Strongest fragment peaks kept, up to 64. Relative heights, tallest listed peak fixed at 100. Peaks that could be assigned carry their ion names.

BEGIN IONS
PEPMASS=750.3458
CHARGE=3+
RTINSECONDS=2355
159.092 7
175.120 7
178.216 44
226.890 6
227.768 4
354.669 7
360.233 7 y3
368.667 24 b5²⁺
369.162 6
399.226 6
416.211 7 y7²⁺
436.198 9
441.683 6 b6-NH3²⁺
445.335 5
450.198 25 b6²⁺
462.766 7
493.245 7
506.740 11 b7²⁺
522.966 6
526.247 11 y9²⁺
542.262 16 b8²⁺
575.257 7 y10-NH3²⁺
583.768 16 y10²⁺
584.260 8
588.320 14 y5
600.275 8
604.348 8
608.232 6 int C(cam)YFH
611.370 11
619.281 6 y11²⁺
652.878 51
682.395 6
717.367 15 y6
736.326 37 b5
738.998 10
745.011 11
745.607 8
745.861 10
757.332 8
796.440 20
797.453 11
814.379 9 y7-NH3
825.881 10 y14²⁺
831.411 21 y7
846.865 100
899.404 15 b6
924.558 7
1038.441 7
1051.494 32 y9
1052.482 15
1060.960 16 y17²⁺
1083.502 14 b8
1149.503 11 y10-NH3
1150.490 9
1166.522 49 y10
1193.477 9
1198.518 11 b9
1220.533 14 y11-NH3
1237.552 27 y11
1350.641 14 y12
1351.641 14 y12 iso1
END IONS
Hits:
1. KC(cam)YFHYLAN(deam)GYNENNGRK [confident]
Calculated monoisotopic mass: 2248.0120 Da
Error: +1.6 ppm
Explained intensity: 52%
Order not fixed by the main ion series: C2-F4, G10-Y11, G16-K18

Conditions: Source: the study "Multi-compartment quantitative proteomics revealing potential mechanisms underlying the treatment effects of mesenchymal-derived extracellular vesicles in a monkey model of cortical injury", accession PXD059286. Source organism: Macaca mulatta. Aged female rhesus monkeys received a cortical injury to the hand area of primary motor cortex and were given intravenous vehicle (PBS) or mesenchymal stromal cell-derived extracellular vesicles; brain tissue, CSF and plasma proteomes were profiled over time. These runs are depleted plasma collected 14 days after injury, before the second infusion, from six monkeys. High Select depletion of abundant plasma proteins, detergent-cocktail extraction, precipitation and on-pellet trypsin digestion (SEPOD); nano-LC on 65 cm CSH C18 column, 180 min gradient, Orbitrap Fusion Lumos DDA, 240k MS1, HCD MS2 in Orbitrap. Sample conditions: material: depleted plasma; health: cortical injury of primary motor cortex; time: 14 days after injury (before second infusion). For digestion, trypsin was used. These are HCD spectra acquired on Orbitrap Fusion Lumos.